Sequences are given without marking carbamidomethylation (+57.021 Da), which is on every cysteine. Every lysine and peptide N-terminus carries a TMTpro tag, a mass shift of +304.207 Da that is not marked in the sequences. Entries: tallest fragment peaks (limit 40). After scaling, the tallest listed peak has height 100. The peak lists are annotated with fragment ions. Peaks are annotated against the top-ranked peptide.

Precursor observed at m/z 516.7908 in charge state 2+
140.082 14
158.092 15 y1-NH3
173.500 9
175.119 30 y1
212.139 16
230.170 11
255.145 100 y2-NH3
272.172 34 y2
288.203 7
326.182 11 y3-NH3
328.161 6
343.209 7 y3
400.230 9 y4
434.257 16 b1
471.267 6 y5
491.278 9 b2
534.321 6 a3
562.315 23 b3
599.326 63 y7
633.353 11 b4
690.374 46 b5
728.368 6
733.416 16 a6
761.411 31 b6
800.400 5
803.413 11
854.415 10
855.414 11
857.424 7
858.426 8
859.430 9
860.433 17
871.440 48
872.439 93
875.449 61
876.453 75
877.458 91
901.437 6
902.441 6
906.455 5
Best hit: EGAAGAPR (99%)
Mods: only the fixed ones
Calculated monoisotopic mass: 1031.5684 Da
Mass error: -1.4 ppm
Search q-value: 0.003
Protein: Adaptin ear-binding coat-associated protein 2 (Necap2, Q6P756)
Species: Rattus norvegicus

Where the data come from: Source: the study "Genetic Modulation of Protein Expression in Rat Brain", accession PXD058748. The biological material was derived from Rattus norvegicus. The sample: material: whole brain. Proteins were subjected to digestion with trypsin. Acquisition details: instrument Orbitrap Fusion, fragmentation HCD.